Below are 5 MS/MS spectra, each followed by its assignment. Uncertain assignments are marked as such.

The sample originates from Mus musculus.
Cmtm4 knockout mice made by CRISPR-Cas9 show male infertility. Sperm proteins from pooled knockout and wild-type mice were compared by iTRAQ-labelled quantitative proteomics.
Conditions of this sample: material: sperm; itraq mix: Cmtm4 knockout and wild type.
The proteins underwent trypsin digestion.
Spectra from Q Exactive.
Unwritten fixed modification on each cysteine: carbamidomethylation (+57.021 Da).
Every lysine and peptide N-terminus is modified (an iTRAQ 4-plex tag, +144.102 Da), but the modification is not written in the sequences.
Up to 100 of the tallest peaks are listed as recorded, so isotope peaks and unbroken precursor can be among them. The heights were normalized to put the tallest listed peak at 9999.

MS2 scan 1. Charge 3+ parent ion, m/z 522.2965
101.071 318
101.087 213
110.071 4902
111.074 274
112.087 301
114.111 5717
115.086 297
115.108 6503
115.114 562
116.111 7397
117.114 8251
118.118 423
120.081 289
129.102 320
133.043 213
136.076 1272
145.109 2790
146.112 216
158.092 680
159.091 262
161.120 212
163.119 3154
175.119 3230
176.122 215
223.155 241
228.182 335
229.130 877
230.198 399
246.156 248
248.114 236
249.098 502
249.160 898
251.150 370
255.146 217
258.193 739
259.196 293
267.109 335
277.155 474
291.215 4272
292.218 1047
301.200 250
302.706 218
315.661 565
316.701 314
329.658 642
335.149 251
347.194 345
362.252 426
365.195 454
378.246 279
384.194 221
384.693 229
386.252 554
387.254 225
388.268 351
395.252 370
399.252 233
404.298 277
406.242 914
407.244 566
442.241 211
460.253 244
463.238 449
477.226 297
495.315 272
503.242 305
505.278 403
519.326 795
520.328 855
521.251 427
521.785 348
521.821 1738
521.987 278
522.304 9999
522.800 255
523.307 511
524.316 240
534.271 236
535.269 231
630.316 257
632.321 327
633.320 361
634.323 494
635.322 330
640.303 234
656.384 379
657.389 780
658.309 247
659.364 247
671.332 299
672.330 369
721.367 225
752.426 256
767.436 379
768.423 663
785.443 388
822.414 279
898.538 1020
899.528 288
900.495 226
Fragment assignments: no ion series assigned
Peptide candidates: unassigned

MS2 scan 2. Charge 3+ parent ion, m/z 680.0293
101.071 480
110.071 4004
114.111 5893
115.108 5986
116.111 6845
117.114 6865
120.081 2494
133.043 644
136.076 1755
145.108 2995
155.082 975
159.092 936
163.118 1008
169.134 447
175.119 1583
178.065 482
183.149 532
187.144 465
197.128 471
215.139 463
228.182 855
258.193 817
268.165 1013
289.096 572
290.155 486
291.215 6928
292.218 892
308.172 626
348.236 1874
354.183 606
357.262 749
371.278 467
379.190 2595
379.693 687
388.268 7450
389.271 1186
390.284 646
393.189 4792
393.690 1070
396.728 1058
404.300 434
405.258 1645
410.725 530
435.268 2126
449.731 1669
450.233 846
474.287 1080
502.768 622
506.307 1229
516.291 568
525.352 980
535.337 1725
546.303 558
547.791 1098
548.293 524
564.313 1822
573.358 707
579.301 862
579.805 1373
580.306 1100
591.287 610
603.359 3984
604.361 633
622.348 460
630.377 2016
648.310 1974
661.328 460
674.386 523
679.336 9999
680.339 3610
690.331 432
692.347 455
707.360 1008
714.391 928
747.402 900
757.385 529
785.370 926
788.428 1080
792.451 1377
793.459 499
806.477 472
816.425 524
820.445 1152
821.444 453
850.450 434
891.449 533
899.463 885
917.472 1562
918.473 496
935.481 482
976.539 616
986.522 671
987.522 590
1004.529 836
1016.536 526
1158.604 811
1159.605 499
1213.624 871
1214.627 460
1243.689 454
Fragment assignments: no ion series assigned
Peptide candidates: unknown

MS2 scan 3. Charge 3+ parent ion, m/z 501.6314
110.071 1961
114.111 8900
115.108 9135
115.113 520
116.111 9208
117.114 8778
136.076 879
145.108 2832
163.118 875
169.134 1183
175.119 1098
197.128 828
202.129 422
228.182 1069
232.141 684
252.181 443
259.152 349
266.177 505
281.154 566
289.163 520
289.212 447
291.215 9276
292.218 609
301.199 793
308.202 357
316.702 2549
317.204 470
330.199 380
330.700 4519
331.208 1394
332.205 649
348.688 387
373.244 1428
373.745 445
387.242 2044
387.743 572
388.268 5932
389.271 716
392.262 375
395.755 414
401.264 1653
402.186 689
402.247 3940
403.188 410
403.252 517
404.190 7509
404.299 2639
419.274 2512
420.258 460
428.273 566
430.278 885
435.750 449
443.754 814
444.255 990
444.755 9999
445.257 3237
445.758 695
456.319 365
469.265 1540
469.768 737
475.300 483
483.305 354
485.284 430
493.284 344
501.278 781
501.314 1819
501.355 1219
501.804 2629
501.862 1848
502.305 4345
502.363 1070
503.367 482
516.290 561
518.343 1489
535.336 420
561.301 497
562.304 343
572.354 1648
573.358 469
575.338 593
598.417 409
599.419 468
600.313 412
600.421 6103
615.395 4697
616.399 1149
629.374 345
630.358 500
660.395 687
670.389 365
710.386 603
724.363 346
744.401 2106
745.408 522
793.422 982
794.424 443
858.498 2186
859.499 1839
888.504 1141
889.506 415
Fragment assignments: no ion series assigned
Peptide candidates: unidentified

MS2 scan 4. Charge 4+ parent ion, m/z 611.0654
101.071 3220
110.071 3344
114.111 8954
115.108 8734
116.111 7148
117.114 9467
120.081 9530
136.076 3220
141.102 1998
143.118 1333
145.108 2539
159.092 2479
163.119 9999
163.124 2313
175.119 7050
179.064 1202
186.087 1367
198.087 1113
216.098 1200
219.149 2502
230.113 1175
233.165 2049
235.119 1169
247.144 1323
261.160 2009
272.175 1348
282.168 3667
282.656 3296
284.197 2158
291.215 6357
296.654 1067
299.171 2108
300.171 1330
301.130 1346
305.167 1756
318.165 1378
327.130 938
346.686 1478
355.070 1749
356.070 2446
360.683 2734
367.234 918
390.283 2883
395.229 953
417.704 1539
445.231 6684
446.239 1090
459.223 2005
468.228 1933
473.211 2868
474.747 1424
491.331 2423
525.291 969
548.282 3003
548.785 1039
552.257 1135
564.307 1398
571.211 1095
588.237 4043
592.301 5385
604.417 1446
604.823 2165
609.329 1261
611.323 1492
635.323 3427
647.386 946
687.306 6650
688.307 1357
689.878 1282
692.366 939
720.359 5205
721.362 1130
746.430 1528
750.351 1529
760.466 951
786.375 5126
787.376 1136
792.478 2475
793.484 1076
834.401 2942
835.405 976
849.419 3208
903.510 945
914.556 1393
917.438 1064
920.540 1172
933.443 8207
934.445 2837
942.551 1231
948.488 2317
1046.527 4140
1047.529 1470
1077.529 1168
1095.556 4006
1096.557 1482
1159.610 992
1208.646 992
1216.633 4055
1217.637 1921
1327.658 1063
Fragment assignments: no ion series assigned
Peptide candidates: no confident match

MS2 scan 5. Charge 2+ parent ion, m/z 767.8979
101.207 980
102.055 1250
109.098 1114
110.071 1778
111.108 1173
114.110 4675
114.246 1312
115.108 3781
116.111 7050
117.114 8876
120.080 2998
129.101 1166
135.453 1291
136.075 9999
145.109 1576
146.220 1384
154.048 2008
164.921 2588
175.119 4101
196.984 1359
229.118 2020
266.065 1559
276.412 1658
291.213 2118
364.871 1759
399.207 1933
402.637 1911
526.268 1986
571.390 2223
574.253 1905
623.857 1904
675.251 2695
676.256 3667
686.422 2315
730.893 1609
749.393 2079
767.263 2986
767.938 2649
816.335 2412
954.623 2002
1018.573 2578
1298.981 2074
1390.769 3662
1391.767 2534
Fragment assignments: no ion series assigned
Peptide candidates: none found